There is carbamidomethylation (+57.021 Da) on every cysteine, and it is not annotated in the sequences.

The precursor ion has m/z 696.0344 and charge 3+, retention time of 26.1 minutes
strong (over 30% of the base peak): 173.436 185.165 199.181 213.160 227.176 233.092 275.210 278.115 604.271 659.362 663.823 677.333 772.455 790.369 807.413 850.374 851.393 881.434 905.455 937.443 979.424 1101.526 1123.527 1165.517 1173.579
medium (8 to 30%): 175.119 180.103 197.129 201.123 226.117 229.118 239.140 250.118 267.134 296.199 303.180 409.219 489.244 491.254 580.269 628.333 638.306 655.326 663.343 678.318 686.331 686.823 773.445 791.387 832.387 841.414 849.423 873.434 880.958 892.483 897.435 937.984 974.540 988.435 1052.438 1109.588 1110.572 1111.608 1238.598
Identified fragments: 275.21 [y2]; 974.54 [y9]; 1111.61 [y10]; 807.41 [y15^2]; 213.16 [b2]; 897.44 [b17-H2O^2]; 185.17 [a2]
Possible peptides:
1. VILM[Oxidation]STDQAHSLGDVLDKK	90%
Mods: oxidation on M4; Formula: C89H152N24O31S; Theoretical neutral mass: 2085.0776 Da; Precursor mass error: +1.8 ppm; Intensity explained: 15%; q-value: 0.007; Protein's organism: Fusobacterium nucleatum; Neutral mass: 2085.081 Da

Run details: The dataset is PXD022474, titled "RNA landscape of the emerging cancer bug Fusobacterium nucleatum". Taxon: Fusobacterium nucleatum subsp. nucleatum ATCC 23726. Proteins were subjected to digestion with trypsin. The instrument was Orbitrap Fusion, and the fragmentation method was HCD.